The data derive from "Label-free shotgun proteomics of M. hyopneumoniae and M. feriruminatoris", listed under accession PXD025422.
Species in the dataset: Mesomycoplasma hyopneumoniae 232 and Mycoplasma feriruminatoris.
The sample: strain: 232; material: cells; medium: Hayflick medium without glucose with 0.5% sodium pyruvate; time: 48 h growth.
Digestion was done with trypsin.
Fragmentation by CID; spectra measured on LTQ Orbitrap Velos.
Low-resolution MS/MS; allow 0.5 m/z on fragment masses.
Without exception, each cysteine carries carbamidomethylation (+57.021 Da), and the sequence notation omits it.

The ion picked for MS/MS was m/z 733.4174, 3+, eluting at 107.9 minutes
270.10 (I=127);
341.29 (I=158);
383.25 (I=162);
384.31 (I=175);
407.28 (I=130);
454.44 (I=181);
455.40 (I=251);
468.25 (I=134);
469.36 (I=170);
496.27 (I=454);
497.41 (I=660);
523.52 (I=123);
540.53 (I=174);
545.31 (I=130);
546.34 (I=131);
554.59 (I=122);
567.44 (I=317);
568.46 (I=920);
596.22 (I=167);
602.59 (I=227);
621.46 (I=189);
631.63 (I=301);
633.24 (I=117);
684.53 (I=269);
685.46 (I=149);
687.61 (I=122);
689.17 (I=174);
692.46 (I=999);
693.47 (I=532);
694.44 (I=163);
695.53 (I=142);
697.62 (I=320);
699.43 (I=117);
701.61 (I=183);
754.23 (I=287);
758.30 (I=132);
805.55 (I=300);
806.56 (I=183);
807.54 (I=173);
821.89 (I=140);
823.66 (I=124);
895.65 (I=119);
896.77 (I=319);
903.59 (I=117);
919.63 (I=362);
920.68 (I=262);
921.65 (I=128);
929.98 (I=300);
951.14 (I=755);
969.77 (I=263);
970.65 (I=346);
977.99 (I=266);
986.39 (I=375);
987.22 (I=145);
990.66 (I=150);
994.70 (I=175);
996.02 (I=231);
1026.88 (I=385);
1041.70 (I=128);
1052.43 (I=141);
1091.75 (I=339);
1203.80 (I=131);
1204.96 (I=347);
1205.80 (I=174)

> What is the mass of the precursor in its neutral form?
Neutral mass = 3 × (m/z − 1.00728) = 2197.230 Da.

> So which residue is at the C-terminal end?
That is lysine (K).

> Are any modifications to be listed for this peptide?
None to report.

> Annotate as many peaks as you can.
341.29 (b3), 407.28 (y3), 546.34 (y10^2+), 554.59 (b10^2+), 621.46 (y5), 631.63 (b12-H2O^2+), 684.53 (b6), 685.46 (b6 13C), 692.46 (y6), 693.47 (y6 13C), 697.62 (b13^2+), 754.23 (b14^2+), 758.30 (y14^2+), 805.55 (y7), 806.56 (y7 13C), 895.65 (b8), 896.77 (b17^2+), 919.63 (y8), 920.68 (y8 13C), 929.98 (y17^2+), 986.39 (y18^2+), 990.66 (y9), 994.70 (b9), 1026.88 (b19^2+), 1091.75 (y10)

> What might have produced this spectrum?
NIITNQPNVITANIADVFIK, 90%